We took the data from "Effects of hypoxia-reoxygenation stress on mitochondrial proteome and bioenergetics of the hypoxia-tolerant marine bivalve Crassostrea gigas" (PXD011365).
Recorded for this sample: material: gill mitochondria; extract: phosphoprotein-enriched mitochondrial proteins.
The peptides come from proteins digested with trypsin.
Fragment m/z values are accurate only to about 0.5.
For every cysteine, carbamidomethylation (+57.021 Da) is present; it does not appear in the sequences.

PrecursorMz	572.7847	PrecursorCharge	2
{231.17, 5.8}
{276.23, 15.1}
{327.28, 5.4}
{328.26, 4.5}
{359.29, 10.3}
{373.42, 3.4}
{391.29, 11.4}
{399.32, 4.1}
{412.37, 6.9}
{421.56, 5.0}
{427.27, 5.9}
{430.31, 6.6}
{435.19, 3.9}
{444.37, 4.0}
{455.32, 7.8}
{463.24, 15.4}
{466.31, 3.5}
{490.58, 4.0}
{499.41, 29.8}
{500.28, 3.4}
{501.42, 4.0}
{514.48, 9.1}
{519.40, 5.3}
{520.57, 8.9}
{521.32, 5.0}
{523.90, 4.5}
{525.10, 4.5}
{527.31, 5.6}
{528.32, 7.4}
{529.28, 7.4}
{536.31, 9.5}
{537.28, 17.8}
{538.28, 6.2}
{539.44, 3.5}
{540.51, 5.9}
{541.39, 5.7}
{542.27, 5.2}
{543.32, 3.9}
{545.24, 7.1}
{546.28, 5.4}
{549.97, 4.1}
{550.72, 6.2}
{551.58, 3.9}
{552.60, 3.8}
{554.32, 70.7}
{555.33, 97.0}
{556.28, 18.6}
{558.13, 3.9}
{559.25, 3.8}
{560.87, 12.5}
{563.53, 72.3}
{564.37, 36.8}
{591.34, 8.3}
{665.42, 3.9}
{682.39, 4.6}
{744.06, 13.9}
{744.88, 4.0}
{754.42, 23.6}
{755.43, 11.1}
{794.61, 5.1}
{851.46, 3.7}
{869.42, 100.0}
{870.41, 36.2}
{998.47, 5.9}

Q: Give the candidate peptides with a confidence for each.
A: FKDYQSQTK
Certainty: very high, 99%

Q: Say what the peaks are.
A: 463.24: y(4) | 591.34: y(5) | 754.42: y(6) | 869.42: y(7) | 499.41: y(8)²⁺ | 276.23: b(2) | 391.29: b(3) | 554.32: b(4) | 682.39: b(5) | 998.47: b(8) | 231.17: y(2)-NH3 | 359.29: y(3)-NH3 | 851.46: y(7)-H2O | 536.31: b(4)-H2O | 537.28: b(4)-NH3 | 665.42: b(5)-NH3 | 563.53: prec-H2O²⁺ | 538.28: b(4)-NH3 M+1 | 755.43: y(6) M+1 | 870.41: y(7) M+1